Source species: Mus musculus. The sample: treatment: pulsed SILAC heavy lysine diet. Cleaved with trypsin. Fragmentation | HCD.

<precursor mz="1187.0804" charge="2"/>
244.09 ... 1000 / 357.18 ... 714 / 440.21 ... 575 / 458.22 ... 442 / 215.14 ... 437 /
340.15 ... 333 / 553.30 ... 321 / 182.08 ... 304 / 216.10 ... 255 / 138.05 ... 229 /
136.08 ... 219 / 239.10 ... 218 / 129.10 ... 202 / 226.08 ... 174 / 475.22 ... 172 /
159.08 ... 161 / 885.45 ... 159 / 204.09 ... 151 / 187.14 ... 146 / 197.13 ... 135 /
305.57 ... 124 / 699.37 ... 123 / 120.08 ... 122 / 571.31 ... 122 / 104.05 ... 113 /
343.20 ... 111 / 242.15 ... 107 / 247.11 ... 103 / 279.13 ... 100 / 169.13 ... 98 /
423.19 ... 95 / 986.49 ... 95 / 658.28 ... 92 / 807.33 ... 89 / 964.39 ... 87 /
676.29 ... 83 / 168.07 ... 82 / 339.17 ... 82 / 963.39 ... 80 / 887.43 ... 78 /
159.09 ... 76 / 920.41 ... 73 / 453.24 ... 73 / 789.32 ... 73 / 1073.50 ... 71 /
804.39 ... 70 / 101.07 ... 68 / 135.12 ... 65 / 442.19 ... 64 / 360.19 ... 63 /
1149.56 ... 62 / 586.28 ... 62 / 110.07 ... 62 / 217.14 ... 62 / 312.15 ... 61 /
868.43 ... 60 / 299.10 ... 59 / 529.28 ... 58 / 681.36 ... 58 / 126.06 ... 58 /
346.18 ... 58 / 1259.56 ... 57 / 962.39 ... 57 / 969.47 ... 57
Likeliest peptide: NEITLQWTKPVYDGGSMITGY, 0.99
Formula: C107H161N25O34S | Theoretical neutral mass: 2372.1358 Da | Precursor mass error: +4.4 ppm | Cleavages seen: 12 of 20 | Protein: Titin (Ttn, A2ASS6) | Position in protein: 25324-25344 | Observed mass: 2372.146 Da | Stretches of unproven order: N1-E2, P10-M17
Peak annotations:
101.07  imm Q
104.05  imm M
136.08  imm Y
159.08  int TG
159.09  imm W
169.13  int PV-CO
182.08  y1
187.14  int IT-CO
197.13  int PV
215.14  int IT
216.10  a2
226.08  b2-H2O
239.10  y2
242.15  int LQ
244.09  b2
339.17  b3-H2O
340.15  y3
343.20  int TLQ
346.18  int MIT
357.18  b3
360.19  int PVY
440.21  b4-H2O
453.24  y4
458.22  b4
475.22  int PVYD
529.28  int TLQW
553.30  b5-H2O
571.31  b5
681.36  b6-H2O
699.37  b6
885.45  b7
969.47  b8-NH3
986.49  b8
1259.56  y12